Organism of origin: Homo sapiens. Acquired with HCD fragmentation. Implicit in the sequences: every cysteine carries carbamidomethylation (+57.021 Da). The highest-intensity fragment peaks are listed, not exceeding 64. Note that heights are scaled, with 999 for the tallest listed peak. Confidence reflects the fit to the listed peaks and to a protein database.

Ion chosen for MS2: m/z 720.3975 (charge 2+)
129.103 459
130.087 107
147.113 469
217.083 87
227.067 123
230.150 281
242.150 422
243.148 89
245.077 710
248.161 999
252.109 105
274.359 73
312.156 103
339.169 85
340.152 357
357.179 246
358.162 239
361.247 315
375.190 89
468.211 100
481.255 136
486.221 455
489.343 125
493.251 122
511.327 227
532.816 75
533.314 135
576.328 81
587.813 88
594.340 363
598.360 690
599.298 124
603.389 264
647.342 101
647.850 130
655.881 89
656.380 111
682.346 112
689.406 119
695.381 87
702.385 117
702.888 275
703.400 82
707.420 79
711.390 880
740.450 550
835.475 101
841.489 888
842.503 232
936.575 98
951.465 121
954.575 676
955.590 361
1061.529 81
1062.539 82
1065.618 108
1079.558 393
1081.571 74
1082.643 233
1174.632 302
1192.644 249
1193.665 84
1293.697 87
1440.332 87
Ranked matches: {"EDLQLTHNKITK": "99%"}
Mods: none | Calculated mass: 1438.7780 Da | Precursor mass error: +1.7 ppm | Protein: Lumican (LUM, P51884) | Taxon: Homo sapiens | Neutral mass: 1438.780 Da
Ion assignments: 129.103 (y1-18), 130.087 (y1-17), 147.113 (y1), 217.083 (a2), 227.067 (b2-18), 230.150 (y2-18), 242.150 (LQ internal), 243.148 (NK internal), 245.077 (b2), 248.161 (y2), 252.109 (HN internal), 340.152 (b3-18), 357.179 (DLQ internal), 358.162 (b3), 361.247 (y3), 468.211 (b4-18), 481.255 (THNK internal), 486.221 (b4), 489.343 (y4), 532.816 (y9-18^2), 533.314 (y9-17^2), 587.813 (b10-18^2), 598.360 (y10^2), 599.298 (b5), 603.389 (y5), 647.342 (b11^2), 655.881 (y11^2), 656.380 (y11^2 isotope), 682.346 (b6-18), 711.390 (p-18^2), 740.450 (y6), 841.489 (y7), 936.575 (y8-18), 951.465 (b8), 954.575 (y8), 1061.529 (b9-18), 1062.539 (b9-17), 1065.618 (y9-17), 1079.558 (b9), 1082.643 (y9), 1174.632 (b10-18), 1192.644 (b10), 1293.697 (b11)